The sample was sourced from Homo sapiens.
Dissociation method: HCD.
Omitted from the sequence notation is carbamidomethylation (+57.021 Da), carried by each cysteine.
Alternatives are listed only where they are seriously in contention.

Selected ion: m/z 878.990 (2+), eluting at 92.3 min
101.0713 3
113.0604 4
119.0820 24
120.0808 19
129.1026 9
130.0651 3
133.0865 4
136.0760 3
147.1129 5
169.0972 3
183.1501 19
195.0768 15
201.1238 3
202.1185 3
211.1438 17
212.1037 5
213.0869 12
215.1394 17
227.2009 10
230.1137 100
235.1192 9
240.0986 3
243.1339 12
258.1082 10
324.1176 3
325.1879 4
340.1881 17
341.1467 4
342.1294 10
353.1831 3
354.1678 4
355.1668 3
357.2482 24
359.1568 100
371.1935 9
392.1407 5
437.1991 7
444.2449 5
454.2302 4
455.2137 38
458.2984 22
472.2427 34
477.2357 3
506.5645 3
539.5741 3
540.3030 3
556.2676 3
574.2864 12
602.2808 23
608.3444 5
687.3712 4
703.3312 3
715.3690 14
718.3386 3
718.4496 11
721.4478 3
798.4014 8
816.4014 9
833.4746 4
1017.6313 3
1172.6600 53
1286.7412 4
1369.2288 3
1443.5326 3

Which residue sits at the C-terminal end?
K = lysine.

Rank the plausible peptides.
1) TQELIPIEDFITPLK (very high)

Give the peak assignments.
101.0713: imm. Q; 120.0808: imm. F; 129.1026: y1-H2O; 147.1129: y1; 183.1501: internal IP-CO; 202.1185: a2; 211.1438: internal IP; 212.1037: b2-H2O; 213.0869: b2-NH3; 215.1394: internal IT; 230.1137: b2; 240.0986: internal QE-H2O; 243.1339: internal EL; 258.1082: internal QE; 340.1881: internal PIE; 341.1467: b3-H2O; 342.1294: b3-NH3; 353.1831: internal QEL-H2O; 357.2482: y3; 359.1568: b3; 371.1935: internal QEL; 444.2449: a4; 454.2302: b4-H2O; 455.2137: b4-NH3; 458.2984: y4; 472.2427: b4; 477.2357: internal DFIT; 602.2808: internal PIEDF; 715.3690: internal PIEDFI; 718.4496: y6; 833.4746: y7; 1172.6600: y10

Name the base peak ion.
The ion b3 accounts for m/z 359.1568: the first 3 residues (TQE), charge 1+.

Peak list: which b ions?
b2, b3 and b4.

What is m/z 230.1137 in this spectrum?
That's b2 at m/z 230.1137, in other words the first 2 residues (TQ), charge 1+.

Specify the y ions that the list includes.
y1, y3, y4, y6, y7 and y10.